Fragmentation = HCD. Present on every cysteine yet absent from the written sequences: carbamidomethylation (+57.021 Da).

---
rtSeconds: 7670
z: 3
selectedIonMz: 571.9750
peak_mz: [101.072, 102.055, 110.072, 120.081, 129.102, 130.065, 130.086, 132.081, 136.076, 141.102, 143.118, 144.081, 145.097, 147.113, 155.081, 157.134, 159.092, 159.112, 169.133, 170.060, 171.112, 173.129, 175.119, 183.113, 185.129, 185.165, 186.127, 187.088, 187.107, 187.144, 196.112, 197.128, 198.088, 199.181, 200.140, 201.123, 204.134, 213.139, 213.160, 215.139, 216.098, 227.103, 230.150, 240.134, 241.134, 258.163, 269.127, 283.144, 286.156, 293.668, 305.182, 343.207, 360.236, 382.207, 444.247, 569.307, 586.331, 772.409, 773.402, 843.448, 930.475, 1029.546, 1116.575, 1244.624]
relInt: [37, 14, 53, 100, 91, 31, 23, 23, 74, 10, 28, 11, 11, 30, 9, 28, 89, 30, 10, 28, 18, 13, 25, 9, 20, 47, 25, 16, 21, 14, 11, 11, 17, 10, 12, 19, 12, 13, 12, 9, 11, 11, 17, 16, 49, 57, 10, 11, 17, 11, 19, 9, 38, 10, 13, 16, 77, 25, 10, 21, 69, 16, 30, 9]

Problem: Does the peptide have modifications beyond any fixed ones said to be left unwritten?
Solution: No modifications to list.

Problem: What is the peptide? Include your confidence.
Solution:
1. WVAIQSVSAWPEKRG (prob. 99%)

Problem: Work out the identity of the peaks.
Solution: {"imm Q": 101.072, "imm E": 102.055, "imm W": 159.092, "a2": 258.163, "b2": 286.156, "y5^2": 293.668, "y3-NH3": 343.207, "y3": 360.236, "y5-NH3": 569.307, "y5": 586.331, "y6": 772.409, "y7": 843.448, "y8": 930.475, "y9": 1029.546, "y10": 1116.575, "y11": 1244.624}

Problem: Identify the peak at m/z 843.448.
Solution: At m/z 843.448 the ion is y7, which denotes the last 7 residues (AWPEKRG), charge 1+.

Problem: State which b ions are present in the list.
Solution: b2.